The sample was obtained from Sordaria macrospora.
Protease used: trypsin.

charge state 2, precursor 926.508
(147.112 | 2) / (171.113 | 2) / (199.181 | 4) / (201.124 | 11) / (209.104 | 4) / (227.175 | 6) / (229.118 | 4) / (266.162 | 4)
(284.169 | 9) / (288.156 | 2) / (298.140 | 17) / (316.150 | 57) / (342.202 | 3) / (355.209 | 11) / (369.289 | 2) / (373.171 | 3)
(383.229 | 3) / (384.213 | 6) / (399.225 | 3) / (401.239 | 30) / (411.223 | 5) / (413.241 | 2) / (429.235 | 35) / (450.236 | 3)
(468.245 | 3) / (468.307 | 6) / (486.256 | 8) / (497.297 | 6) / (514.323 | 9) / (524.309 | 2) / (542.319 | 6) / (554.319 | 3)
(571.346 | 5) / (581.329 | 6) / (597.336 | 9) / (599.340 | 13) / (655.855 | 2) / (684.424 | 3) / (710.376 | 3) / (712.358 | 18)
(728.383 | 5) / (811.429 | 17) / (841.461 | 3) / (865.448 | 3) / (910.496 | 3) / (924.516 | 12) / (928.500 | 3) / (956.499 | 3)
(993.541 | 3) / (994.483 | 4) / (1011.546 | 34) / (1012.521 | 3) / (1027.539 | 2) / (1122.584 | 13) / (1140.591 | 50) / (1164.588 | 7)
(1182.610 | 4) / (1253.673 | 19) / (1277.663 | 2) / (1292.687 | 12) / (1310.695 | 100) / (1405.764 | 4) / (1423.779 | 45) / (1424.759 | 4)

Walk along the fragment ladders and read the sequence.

The precursor at m/z 926.508, charge 2+, has a neutral mass of 1851.001 Da.

y ions read from the C-terminal end; the starting point is water plus a proton (19.018):
y1 147.112: +128.094 = K
y2 284.169: +137.057 = H
y3 355.209: +71.040 = A
y5 597.336: +242.127 = a gap (could be E + L/I, or K + N, in either order)
y6 712.358: +115.022 = D
y7 811.429: +99.071 = V
y8 924.516: +113.087 = L/I
y9 1011.546: +87.030 = S
y10 1140.591: +129.045 = E
y11 1253.673: +113.082 = L/I
y12 1310.695: +57.022 = G
y13 1423.779: +113.084 = L/I
The last y ion falls 428.23 short of MH+, which corresponds to a gap, not read here

b series, read from the N-terminus, beginning at a proton (1.007):
b2 201.124: +200.117 = a gap (could be L/I + S, or T + V, in either order)
b3 316.150: +115.026 = D
b4 429.235: +113.085 = L/I
b5 542.319: +113.084 = L/I
b6 599.340: +57.021 = G
b8 841.461: +242.121 = a gap (could be E + L/I, or K + N, or N + Q, in either order)
b9 928.500: +87.039 = S

Sequence with mass gaps: {200.117}DLLGLESLVD{242.127}AHK. Mass does not tell L from I, so L stands for either.

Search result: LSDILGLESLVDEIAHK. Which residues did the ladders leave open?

The gap of 200.117 is LS, calculated 200.116.
The gap of 242.127 is EI, calculated 242.127.
Calculated mass 1850.999 Da; observed 1851.001 Da.

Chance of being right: 0.99
Explained peaks: 147.11 is y1 +K | 284.17 is y2 +H | 355.21 is y3 +A | 597.34 is y5 +EI | 712.36 is y6 +D | 811.43 is y7 +V | 924.52 is y8 +L | 1011.55 is y9 +S | 1140.59 is y10 +E | 1253.67 is y11 +L | 1310.70 is y12 +G | 655.86 is y12++ | 1423.78 is y13 +L | 201.12 is b2 +LS | 316.15 is b3 +D | 429.24 is b4 +I | 542.32 is b5 +L | 599.34 is b6 +G | 841.46 is b8 +LE | 928.50 is b9 +S | 266.16 is y2-H2O | 993.54 is y9-H2O | 1122.58 is y10-H2O | 1292.69 is y12-H2O | 1405.76 is y13-H2O | 298.14 is b3-H2O | 411.22 is b4-H2O | 524.31 is b5-H2O | 581.33 is b6-H2O | 910.50 is b9-H2O | 288.16 is a3 | 401.24 is a4 | 514.32 is a5 | 571.35 is a6 | 171.11 is internal-LG | 199.18 is internal-IL-CO | 209.10 is internal-AH | 227.18 is internal-IL | 229.12 is internal-DI | 342.20 is internal-DIL | 399.23 is internal-DILG | 413.24 is internal-LGLE